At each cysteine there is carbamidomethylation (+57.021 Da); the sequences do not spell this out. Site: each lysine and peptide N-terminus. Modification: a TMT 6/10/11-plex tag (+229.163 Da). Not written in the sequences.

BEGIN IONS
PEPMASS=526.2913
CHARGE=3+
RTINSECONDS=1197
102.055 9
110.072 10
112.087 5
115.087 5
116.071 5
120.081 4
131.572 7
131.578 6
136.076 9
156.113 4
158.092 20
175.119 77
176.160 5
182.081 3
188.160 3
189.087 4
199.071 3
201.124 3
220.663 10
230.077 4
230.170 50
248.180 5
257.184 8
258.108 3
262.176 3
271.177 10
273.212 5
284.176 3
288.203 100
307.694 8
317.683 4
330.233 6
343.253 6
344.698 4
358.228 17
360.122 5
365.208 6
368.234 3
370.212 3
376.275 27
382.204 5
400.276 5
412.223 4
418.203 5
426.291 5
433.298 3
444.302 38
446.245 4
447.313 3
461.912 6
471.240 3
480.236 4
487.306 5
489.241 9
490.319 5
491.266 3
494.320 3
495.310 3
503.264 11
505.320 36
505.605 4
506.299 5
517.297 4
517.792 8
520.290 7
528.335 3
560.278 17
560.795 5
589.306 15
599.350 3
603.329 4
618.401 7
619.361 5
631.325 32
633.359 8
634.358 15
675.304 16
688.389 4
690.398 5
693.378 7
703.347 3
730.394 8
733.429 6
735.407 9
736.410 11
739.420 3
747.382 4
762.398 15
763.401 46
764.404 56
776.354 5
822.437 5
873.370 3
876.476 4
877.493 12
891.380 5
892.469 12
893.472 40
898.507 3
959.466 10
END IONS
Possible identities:
1. ESGQVNDIEK | 0.90
Modified residues: only the fixed ones
Formula: C61[13C]8H115N15[15N]2O24
Backbone bonds with an ion: 8 of 9
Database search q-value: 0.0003
From protein: Type I-C CRISPR-associated protein Cas8c/Csd1 (cas8c, A0ABX6NI11)
Species: Oceanidesulfovibrio marinus
Precursor neutral mass: 1575.852 Da
Peak assignments:
- imm. E, 102.055
- whole tag, 230.170
- y1+, 376.275
- b2+, 446.245
- y2-H2O+, 487.306
- b3+, 503.264
- y2+, 505.320
- prec-H2O+++, 520.290
- a4+, 603.329
- y3+, 618.401
- b4+, 631.325
- b5+, 730.394
- y4+, 733.429
- b7+, 959.466

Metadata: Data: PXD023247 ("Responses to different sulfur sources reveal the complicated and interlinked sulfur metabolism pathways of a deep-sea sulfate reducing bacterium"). Sample from Oceanidesulfovibrio marinus. Experimental condition: run type: fraction series; strain: CS1; material: cells. Protein cleavage by trypsin. Acquisition details: instrument Q Exactive Plus, fragmentation HCD.